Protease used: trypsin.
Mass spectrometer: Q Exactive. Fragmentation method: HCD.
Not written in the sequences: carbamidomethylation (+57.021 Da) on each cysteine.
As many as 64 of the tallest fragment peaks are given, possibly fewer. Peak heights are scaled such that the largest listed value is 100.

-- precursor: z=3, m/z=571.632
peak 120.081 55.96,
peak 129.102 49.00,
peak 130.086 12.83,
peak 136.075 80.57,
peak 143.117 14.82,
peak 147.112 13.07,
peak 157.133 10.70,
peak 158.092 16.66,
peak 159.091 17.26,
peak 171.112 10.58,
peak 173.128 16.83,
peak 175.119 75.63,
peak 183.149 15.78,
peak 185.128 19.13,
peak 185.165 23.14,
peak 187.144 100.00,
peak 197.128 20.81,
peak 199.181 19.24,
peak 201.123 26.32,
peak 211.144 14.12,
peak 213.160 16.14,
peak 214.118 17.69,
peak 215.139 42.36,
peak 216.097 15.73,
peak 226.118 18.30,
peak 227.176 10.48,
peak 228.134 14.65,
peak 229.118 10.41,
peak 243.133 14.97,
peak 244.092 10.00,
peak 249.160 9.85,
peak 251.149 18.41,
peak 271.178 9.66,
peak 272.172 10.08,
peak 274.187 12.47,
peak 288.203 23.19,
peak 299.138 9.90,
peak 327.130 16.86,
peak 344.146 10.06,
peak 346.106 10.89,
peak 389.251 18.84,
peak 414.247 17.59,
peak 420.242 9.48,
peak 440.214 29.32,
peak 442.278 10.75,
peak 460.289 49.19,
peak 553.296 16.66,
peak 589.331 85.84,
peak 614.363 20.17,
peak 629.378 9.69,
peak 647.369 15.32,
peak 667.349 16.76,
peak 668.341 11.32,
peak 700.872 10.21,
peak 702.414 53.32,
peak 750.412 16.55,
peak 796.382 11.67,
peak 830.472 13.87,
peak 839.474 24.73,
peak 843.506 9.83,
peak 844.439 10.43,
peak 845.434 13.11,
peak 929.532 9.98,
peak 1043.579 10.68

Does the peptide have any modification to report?
No reportable modification.

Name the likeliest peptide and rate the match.
1. LPNDINESQLEATLR, probability 99%

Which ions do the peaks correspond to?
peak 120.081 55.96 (?),
peak 129.102 49.00 (?),
peak 130.086 12.83 (?),
peak 136.075 80.57 (?),
peak 143.117 14.82 (?),
peak 147.112 13.07 (?),
peak 157.133 10.70 (?),
peak 158.092 16.66 (y1-17),
peak 159.091 17.26 (?),
peak 171.112 10.58 (?),
peak 173.128 16.83 (?),
peak 175.119 75.63 (y1),
peak 183.149 15.78 (a2),
peak 185.128 19.13 (?),
peak 185.165 23.14 (?),
peak 187.144 100.00 (?),
peak 197.128 20.81 (?),
peak 199.181 19.24 (?),
peak 201.123 26.32 (?),
peak 211.144 14.12 (b2),
peak 213.160 16.14 (?),
peak 214.118 17.69 (?),
peak 215.139 42.36 (?),
peak 216.097 15.73 (?),
peak 226.118 18.30 (?),
peak 227.176 10.48 (?),
peak 228.134 14.65 (?),
peak 229.118 10.41 (?),
peak 243.133 14.97 (?),
peak 244.092 10.00 (?),
peak 249.160 9.85 (?),
peak 251.149 18.41 (?),
peak 271.178 9.66 (y2-17),
peak 272.172 10.08 (?),
peak 274.187 12.47 (?),
peak 288.203 23.19 (y2),
peak 299.138 9.90 (?),
peak 327.130 16.86 (int PND),
peak 344.146 10.06 (?),
peak 346.106 10.89 (?),
peak 389.251 18.84 (y3),
peak 414.247 17.59 (?),
peak 420.242 9.48 (?),
peak 440.214 29.32 (b4),
peak 442.278 10.75 (y4-18),
peak 460.289 49.19 (y4),
peak 553.296 16.66 (b5),
peak 589.331 85.84 (y5),
peak 614.363 20.17 (?),
peak 629.378 9.69 (?),
peak 647.369 15.32 (?),
peak 667.349 16.76 (?),
peak 668.341 11.32 (?),
peak 700.872 10.21 (?),
peak 702.414 53.32 (y6),
peak 750.412 16.55 (?),
peak 796.382 11.67 (b7),
peak 830.472 13.87 (y7),
peak 839.474 24.73 (?),
peak 843.506 9.83 (?),
peak 844.439 10.43 (?),
peak 845.434 13.11 (?),
peak 929.532 9.98 (?),
peak 1043.579 10.68 (?)

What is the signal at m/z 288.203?
The identity of the m/z 288.203 peak is y2: the last 2 residues (LR), charge 1+.